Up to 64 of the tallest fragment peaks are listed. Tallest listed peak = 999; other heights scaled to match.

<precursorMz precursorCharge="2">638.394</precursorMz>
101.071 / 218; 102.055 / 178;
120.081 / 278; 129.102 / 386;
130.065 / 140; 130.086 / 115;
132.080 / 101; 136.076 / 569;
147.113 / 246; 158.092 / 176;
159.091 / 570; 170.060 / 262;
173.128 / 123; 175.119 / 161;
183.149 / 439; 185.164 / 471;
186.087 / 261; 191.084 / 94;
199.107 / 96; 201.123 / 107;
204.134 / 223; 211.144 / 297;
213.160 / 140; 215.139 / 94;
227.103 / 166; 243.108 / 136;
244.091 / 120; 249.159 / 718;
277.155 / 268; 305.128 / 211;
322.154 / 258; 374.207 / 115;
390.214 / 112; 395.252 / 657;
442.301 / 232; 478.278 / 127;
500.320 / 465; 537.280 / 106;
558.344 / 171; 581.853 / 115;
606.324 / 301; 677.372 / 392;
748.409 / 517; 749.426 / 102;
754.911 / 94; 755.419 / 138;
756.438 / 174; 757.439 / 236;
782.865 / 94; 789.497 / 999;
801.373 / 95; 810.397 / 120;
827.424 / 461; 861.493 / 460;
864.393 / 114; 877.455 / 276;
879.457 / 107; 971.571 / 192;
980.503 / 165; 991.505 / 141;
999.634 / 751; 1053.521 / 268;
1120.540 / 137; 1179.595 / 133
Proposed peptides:
#1 IYPLPHLPVVK (prob. 0.99)
Mods: none
Molecular formula: C64H102N14O13
Intensity explained: 35%
Cleavages seen: 6 of 10
Ion assignments:
- y1-H2O, 129.102
- y1-NH3, 130.086
- imm. Y, 136.076
- y1, 147.113
- a2, 249.159
- b2, 277.155
- b3, 374.207
- y7²⁺, 395.252
- y4, 442.301
- y9²⁺, 500.320
- y10²⁺, 581.853
- y7, 789.497
- y9, 999.634
Likely also present: WYEESVENPDKFWGK, 3+, precursor 638.63. Ions: y2 204.134, y3 390.214, y4 537.280, y7 877.455, y9 1120.540

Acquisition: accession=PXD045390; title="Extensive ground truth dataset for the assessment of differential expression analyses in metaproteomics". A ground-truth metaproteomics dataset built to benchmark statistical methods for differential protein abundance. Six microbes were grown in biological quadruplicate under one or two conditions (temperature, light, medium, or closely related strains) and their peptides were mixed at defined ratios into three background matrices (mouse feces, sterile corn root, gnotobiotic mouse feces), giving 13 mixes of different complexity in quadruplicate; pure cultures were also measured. For digestion, trypsin was used. Data were collected with HCD fragmentation on Orbitrap Exploris 480.